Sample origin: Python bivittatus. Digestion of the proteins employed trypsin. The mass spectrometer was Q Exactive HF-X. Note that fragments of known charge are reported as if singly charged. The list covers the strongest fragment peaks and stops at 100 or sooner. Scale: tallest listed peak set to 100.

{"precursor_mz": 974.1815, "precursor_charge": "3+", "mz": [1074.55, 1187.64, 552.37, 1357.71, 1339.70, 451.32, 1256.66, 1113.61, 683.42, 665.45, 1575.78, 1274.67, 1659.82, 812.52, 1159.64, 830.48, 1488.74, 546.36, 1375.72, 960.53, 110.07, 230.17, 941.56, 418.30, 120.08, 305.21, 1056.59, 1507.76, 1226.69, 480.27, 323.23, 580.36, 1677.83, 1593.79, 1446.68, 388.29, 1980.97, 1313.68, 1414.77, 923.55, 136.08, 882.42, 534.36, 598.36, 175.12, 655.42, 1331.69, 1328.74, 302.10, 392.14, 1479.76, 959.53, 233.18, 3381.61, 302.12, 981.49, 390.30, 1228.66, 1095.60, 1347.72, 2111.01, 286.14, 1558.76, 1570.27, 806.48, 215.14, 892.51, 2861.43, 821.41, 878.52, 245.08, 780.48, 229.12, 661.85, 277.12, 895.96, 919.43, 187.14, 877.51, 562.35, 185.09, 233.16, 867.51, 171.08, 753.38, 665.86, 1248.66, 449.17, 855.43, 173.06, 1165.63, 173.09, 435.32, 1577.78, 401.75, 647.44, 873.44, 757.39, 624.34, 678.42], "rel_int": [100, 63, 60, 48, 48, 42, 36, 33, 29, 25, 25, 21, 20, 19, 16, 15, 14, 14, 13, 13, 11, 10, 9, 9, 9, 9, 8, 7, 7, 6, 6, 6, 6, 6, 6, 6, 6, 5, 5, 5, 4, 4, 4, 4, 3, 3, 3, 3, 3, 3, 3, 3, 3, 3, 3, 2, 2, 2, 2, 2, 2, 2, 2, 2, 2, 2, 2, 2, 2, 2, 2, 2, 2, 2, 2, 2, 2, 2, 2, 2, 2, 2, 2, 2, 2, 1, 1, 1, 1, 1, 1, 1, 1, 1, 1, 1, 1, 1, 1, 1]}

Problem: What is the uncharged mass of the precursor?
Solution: 2919.523 Da, the result of (m/z minus 1.00728) times 3.

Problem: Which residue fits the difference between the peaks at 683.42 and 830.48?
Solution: Between the peaks lies a gap of 147.06, matching phenylalanine (F), for which the residue mass is 147.07.

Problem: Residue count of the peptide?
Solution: 20 residues long.

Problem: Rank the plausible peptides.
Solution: [+304.2071]-LQHFEDLSTMSTLGDEFITK[+304.2071]
Reliability: 99%

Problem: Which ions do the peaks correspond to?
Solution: {"b6": 1074.55, "b7": 1187.64, "y2": 552.37, "b9-H2O": 1357.71, "y1": 451.32, "b8-H2O": 1256.66, "y7": 1113.61, "b3": 683.42, "y3": 665.45, "b11-H2O": 1575.78, "b8": 1274.67, "y4": 812.52, "a7": 1159.64, "b4": 830.48, "b10-H2O": 1488.74, "b2": 546.36, "b9": 1375.72, "immonium H": 110.07, "y5": 941.56, "b1": 418.30, "immonium F": 120.08, "intact tag": 305.21, "y6": 1056.59, "y8": 1226.69, "b5++": 480.27, "b11": 1593.79, "y10": 1414.77, "y5-H2O": 923.55, "y2-H2O": 534.36, "a3": 655.42, "int(GDE)": 302.10, "int(FED)": 392.14, "b5": 959.53, "a1": 390.30, "y7-H2O": 1095.60, "a9": 1347.72, "int(LGD)": 286.14, "int(TL)": 215.14, "int(ED)": 245.08, "int(DL)": 229.12, "int(FE)": 277.12, "int(TL-CO)": 187.14, "int(GDEF)": 449.17, "int(GD)": 173.06, "y3-H2O": 647.44}

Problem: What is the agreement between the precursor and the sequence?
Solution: Expected m/z 974.1801; deviation +1.4 ppm.